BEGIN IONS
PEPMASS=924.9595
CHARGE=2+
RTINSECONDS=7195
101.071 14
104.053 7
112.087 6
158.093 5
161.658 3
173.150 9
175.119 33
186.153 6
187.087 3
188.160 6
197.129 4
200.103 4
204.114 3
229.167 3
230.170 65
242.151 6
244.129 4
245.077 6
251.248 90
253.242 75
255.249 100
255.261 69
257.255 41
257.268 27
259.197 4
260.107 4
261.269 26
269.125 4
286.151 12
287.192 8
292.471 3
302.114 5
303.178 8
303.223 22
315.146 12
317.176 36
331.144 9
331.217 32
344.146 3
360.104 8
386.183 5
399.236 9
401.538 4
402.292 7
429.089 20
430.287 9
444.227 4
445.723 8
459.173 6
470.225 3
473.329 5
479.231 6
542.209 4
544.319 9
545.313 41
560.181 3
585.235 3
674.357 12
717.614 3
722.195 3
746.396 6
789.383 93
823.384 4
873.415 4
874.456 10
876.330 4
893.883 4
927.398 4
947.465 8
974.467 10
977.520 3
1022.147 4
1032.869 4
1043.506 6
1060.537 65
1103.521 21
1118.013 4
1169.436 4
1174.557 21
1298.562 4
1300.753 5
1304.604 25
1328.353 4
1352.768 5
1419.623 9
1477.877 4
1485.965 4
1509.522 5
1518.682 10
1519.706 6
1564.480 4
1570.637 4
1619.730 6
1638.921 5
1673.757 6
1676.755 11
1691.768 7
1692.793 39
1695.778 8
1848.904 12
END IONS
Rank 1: [+229.1629]-TVDEDWQAMQLQR
P(correct): 99%
Could also be: none found
Calculated monoisotopic mass: 1847.9039 Da
Precursor mass error: +0.3 ppm
Share of listed intensity explained: 42%
Backbone bonds with an ion: 11 of 12
Order taken from the database: Q10-L11
Fragment annotation: 175.119 y1, 303.178 y2, 544.319 y4, 746.396 y6, 874.456 y7, 1060.537 y8, 1304.604 y10, 1419.623 y11, 331.217 b1, 430.287 b2, 545.313 b3, 674.357 b4, 789.383 b5, 1103.521 b7, 1174.557 b8, 158.093 y1-NH3, 286.151 y2-NH3, 399.236 y3-NH3, 1043.506 y8-NH3, 303.223 a1, 402.292 a2, 1848.904 precursor, 331.144 internal-QAM, 344.146 internal-VDE, 360.104 internal-DED, 386.183 internal-WQA, 444.227 internal-AMQL, 459.173 internal-VDED, 101.071 immonium Q, 104.053 immonium M, 112.087 immonium R-NH3, 230.170 intact tag

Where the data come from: Sample origin: Cyprinodon variegatus. Recorded for this sample: run type: fraction series; material: liver; sex: male; TMT mix: 5 ethinyl estradiol 100 ng/L pools and 5 solvent control (DMSO) pools; time: 7 days exposure. For digestion, trypsin was used. Measured on LTQ Orbitrap Elite.